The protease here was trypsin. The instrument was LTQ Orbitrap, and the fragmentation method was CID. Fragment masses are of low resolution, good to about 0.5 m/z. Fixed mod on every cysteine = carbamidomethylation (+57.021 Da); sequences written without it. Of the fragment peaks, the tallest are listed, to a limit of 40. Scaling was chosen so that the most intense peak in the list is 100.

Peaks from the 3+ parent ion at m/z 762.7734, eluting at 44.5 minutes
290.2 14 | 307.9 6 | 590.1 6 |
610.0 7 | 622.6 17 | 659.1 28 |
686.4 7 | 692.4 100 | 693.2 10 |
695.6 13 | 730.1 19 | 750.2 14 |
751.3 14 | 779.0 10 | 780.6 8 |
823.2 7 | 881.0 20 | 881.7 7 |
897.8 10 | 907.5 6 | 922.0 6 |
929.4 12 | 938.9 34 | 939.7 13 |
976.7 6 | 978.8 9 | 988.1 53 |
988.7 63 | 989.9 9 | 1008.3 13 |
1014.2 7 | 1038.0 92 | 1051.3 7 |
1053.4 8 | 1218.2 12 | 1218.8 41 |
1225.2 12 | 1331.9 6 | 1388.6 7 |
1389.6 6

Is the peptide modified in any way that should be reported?
No, none.

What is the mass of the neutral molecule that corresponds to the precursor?
M = (m/z − 1.00728) × 3 = 2285.298 Da.

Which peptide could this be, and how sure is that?
VLVVDDEKPISDIIKFNLTK
Confidence: high, 99%

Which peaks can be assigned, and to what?
* 590.1 = y10++
* 622.6 = y5
* 659.1 = y17+++
* 692.4 = y18+++
* 730.1 = y19+++
* 750.2 = y6 or y13-H2O++
* 881.0 = y15++
* 938.9 = y16++
* 976.7 = y8
* 988.1 = y17++
* 1038.0 = y18++
* 1388.6 = y12
* 1389.6 = y12 M+1

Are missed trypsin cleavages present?
1 (after K15).

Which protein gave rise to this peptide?
Transcriptional regulatory protein WalR (C8U37_11756, A0A2T5IF72), residues 4 to 23.

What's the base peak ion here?
At m/z 692.4 the ion is y18+++, which denotes the last 18 residues (VVDDEKPISDIIKFNLTK), charge 3+.